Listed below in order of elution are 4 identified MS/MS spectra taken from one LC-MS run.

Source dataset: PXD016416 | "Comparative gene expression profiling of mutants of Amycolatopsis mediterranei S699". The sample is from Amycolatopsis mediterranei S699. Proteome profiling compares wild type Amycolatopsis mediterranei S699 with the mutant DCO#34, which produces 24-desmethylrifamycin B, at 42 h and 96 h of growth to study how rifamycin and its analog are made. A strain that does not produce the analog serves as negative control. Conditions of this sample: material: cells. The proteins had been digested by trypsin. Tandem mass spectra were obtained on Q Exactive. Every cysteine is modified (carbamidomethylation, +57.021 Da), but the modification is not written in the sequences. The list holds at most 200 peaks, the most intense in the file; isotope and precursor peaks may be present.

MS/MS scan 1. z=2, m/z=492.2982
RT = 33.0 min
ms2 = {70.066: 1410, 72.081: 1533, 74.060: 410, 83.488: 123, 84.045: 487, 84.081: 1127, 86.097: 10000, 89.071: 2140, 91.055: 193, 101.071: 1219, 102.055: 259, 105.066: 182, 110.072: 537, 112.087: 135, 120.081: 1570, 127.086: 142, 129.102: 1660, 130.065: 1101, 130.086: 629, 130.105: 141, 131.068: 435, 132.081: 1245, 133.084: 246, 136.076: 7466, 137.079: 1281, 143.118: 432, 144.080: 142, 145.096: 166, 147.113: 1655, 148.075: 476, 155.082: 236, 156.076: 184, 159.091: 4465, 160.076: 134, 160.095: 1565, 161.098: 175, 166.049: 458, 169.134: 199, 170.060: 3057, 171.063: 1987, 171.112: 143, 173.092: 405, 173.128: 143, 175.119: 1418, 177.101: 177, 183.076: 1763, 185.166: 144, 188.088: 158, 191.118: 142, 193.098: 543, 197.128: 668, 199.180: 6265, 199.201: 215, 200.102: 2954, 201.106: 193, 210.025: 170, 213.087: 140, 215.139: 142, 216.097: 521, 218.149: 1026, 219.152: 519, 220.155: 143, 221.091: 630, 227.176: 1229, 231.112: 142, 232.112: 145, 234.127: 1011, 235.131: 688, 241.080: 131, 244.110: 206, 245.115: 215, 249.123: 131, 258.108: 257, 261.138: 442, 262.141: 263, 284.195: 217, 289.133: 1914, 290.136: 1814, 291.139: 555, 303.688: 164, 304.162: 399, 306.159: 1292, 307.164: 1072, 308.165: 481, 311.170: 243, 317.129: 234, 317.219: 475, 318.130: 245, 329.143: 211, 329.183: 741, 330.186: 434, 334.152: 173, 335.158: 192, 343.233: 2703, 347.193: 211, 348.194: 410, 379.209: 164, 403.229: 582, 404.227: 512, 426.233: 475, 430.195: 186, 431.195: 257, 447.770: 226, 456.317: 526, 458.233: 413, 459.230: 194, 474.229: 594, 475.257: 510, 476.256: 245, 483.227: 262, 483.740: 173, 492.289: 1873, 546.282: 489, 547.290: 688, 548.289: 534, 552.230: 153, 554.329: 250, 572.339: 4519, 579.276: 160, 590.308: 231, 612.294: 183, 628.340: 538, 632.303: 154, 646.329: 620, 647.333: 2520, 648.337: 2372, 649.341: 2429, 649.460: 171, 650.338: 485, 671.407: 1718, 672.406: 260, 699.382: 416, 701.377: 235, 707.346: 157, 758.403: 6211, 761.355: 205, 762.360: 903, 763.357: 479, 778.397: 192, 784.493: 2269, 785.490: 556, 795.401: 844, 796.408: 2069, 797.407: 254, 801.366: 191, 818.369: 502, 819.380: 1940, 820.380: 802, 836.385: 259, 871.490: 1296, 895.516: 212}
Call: AQLSQLPVK
Match probability: 98%
Bond coverage: 5 of 8
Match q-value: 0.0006
Residues whose order the peaks leave open: A1-Q2, S4-Q5, P7-V8
Assignments: 147.113 [y(1)]; 343.233 [y(3)]; 456.317 [y(4)]; 671.407 [y(6)]; 784.493 [y(7)]; 200.102 [b(2)]; 129.102 [y(1)-H2O]; 130.086 [y(1)-NH3]; 895.516 [y(8)-NH3]; 447.770 [y(8)-H2O++]; 183.076 [b(2)-NH3]; 311.170 [internal QLS-H2O]; 329.183 [internal QLS]; 426.233 [internal SQLP]; 70.066 [Imm-P]; 72.081 [Imm-V]; 84.045 [Imm-Q-NH3]; 84.081 [Imm-K-NH3]; 86.097 [Imm-L/I]; 101.071 [Imm-Q]; 130.105 [y(1)-H2O isotope]; 201.106 [b(2) isotope]; 672.406 [y(6) isotope]; 785.490 [y(7) isotope]
Probably co-isolated: IIGEPGTGLK (2+, m/z 492.79): 227.176 [b(2)]; 284.195 [b(3)]; 317.219 [y(3)]; 572.339 [y(6)]; 701.377 [y(7)]; 758.403 [y(8)]; 871.490 [y(9)]

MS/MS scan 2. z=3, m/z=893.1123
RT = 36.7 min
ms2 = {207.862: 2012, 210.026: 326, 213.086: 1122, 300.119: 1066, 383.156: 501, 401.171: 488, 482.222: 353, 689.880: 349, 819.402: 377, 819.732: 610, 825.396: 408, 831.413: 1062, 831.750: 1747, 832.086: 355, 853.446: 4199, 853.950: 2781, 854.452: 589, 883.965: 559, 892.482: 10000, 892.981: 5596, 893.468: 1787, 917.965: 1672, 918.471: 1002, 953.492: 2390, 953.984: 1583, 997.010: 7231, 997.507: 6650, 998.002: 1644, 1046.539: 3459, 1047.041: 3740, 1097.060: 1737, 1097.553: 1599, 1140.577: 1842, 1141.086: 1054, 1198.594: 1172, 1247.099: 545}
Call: GGAPDSTVSAEPAEAGAGREPATVGGLPR
Match probability: 90%
Bond coverage: 8 of 28
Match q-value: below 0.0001
Residues whose order the peaks leave open: G1-A3, P4-D5, P12-R29
Assignments: 853.446 [y(18)++]; 917.965 [y(19)++]; 953.492 [y(20)++]; 997.010 [y(21)++]; 1046.539 [y(22)++]; 1097.060 [y(23)++]; 1140.577 [y(24)++]; 831.413 [y(26)+++]; 213.086 [internal PD]; 300.119 [internal PDS]; 831.750 [y(26)+++ isotope]; 832.086 [y(26)+++ 2nd isotope]; 853.950 [y(18)++ isotope]; 854.452 [y(18)++ 2nd isotope]; 918.471 [y(19)++ isotope]; 997.507 [y(21)++ isotope]; 998.002 [y(21)++ 2nd isotope]; 1047.041 [y(22)++ isotope]; 1097.553 [y(23)++ isotope]; 1141.086 [y(24)++ isotope]

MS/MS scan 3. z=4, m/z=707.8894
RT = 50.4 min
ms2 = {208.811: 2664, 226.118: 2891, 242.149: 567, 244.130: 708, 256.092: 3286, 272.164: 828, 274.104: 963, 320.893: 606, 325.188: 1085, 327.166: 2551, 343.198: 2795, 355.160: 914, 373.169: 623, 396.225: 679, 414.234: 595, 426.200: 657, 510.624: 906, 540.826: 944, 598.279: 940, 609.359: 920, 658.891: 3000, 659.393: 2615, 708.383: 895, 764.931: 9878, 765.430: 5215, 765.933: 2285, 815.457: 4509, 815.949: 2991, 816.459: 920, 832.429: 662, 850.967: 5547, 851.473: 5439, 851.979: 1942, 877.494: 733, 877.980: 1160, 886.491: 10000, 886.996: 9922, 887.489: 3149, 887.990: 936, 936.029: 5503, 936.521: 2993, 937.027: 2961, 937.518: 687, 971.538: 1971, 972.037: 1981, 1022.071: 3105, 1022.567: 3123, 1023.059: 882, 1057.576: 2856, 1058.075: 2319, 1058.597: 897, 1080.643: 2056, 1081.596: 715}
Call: ADSVATAVATAVAATPDVHPTEVILRPR
Match probability: 90%
Bond coverage: 13 of 27
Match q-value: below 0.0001
Residues whose order the peaks leave open: A1-S3, A5-V8, P16-D17, P20-R28
Assignments: 1080.643 [y(9)]; 540.826 [y(9)++]; 609.359 [y(10)++]; 658.891 [y(11)++]; 764.931 [y(13)++]; 815.457 [y(14)++]; 850.967 [y(15)++]; 886.491 [y(16)++]; 936.029 [y(17)++]; 971.538 [y(18)++]; 1022.071 [y(19)++]; 1057.576 [y(20)++]; 274.104 [b(3)]; 373.169 [b(4)]; 877.494 [y(16)-H2O++]; 877.980 [y(16)-NH3++]; 256.092 [b(3)-H2O]; 355.160 [b(4)-H2O]; 426.200 [b(5)-H2O]; 598.279 [b(7)-H2O]; 226.118 [internal ATA-H2O]; 242.149 [internal AVA]; 244.130 [internal ATA]; 343.198 [internal VATA]; 659.393 [y(11)++ isotope]; 765.430 [y(13)++ isotope]; 765.933 [y(13)++ 2nd isotope]; 851.473 [y(15)++ isotope]; 851.979 [y(15)++ 2nd isotope]; 886.996 [y(16)++ isotope]; 972.037 [y(18)++ isotope]; 1022.567 [y(19)++ isotope]; 1023.059 [y(19)++ 2nd isotope]; 1058.075 [y(20)++ isotope]

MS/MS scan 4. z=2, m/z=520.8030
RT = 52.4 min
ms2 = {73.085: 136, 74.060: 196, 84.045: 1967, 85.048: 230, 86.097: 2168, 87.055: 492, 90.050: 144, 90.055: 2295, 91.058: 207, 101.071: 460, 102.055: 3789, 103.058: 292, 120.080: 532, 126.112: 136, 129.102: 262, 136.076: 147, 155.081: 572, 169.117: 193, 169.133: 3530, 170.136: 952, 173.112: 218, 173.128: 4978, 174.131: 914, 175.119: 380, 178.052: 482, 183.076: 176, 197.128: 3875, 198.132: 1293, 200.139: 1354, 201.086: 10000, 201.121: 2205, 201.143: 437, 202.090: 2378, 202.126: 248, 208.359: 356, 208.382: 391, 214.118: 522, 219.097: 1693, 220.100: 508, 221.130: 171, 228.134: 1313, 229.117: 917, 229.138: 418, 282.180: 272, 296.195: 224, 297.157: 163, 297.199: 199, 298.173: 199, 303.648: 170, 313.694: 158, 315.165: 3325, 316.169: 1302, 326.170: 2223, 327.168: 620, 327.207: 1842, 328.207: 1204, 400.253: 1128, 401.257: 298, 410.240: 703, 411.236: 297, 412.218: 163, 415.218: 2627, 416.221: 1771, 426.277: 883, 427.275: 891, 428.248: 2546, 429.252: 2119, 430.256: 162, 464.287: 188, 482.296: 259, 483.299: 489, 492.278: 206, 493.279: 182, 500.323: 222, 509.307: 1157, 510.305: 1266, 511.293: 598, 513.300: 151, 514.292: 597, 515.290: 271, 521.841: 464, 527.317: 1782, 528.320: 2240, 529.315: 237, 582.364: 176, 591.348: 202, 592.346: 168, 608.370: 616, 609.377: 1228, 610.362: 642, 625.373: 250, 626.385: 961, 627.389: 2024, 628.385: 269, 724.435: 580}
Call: TVNIVVPVEA
Match probability: 99%
Bond coverage: 7 of 9
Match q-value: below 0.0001
Residues whose order the peaks leave open: T1-V2, P7-V8
Assignments: 90.055 [y(1)]; 219.097 [y(2)]; 415.218 [y(4)]; 201.121 [b(2)]; 315.165 [b(3)]; 428.248 [b(4)]; 527.317 [b(5)]; 626.385 [b(6)]; 201.086 [y(2)-H2O]; 297.157 [b(3)-H2O]; 410.240 [b(4)-H2O]; 509.307 [b(5)-H2O]; 608.370 [b(6)-H2O]; 74.060 [a(1)]; 173.128 [a(2)]; 400.253 [a(4)]; 169.133 [internal VP-CO]; 197.128 [internal VP]; 200.139 [internal NI-CO]; 214.118 [internal VN]; 228.134 [internal NI]; 229.117 [internal VE]; 296.195 [internal VVP]; 326.170 [internal PVE]; 84.045 [Imm-E-H2O]; 86.097 [Imm-L/I]; 87.055 [Imm-N]; 102.055 [Imm-E]; 85.048 [Imm-E-H2O isotope]; 91.058 [y(1) isotope]; 103.058 [Imm-E isotope]; 170.136 [internal VP-CO isotope]; 174.131 [a(2) isotope]; 198.132 [internal VP isotope]; 201.143 [internal NI-CO isotope]; 202.090 [y(2)-H2O isotope]; 202.126 [b(2) isotope]; 220.100 [y(2) isotope]; 229.138 [internal NI isotope]; 316.169 [b(3) isotope]; 401.257 [a(4) isotope]